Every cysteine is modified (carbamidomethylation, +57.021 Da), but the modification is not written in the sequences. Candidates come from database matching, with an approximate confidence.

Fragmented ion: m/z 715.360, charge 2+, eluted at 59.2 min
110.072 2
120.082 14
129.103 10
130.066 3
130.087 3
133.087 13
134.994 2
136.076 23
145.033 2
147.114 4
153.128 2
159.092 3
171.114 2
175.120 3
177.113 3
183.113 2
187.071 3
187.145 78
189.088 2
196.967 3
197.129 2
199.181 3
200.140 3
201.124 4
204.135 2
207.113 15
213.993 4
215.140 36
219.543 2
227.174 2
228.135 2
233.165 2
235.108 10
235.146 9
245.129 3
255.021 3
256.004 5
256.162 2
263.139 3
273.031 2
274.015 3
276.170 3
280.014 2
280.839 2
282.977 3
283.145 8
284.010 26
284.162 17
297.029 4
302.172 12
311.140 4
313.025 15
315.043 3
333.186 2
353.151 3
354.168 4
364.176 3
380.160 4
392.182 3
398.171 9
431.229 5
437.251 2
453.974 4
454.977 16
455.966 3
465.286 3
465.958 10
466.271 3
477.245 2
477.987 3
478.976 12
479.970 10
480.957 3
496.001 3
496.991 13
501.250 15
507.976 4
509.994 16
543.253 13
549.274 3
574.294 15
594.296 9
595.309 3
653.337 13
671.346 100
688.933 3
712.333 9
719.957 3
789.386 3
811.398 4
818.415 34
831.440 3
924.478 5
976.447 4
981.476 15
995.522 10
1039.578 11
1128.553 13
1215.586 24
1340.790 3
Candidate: TLSFYFPPCGKI (prob. 0.90)
Molecular formula: C69H100N14O17S; Calculated monoisotopic mass: 1428.7112 Da; Cleavages seen: 7 of 11; Source protein: ATP-binding cassette sub-family F member 2 (ABCF2, Q9UG63); Position in protein: 380-391; Measured neutral mass: 1428.705 Da; Order not shown by the fragments: T1-L2, C9-I12
Peak labels:
mz,ion
120.082,immonium F
136.076,immonium Y
187.145,a2
197.129,b2-H2O
215.140,b2
284.162,b3-H2O
302.172,b3
431.229,b4-H2O
477.245,y4
574.294,y5
594.296,b5-H2O
671.346,y6
818.415,y7
981.476,y8
1128.553,y9
1215.586,y10

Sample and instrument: Sampled organism(s): Homo sapiens. Ion dissociation was performed by HCD.